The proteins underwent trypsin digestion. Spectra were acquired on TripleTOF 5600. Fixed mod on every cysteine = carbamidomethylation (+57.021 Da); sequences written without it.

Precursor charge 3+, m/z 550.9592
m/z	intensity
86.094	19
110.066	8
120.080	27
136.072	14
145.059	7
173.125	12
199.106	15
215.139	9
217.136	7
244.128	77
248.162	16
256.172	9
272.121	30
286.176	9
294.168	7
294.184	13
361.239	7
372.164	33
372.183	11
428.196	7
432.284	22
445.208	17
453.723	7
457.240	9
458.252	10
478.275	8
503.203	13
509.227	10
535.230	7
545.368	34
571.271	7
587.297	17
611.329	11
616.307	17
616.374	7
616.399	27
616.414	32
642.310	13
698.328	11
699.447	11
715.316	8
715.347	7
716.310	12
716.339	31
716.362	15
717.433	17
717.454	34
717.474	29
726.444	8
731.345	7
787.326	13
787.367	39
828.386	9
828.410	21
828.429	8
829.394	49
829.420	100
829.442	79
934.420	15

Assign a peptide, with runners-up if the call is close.
YAHMINGFTALALTK
Certainty: 99%

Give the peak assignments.
y2 248.162
y3 361.239
y4 432.284
y5 545.368
y6 616.399
y7 717.454
b3 372.164
b4 503.203
b7 787.367
b8 934.420
y7-H2O 699.447
b9-H2O 2+ 509.227
int TAL 286.176
Imm-L/I 86.094
Imm-F 120.080

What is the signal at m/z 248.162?
mz=248.162; ion=y2; description=the last 2 residues (TK), charge 1+

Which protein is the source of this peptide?
Adenylosuccinate synthetase isozyme 2 (ADSS2, P30520), residues 348 to 362.

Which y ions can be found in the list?
y2, y3, y4, y5, y6 and y7.

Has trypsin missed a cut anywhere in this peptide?
No, none.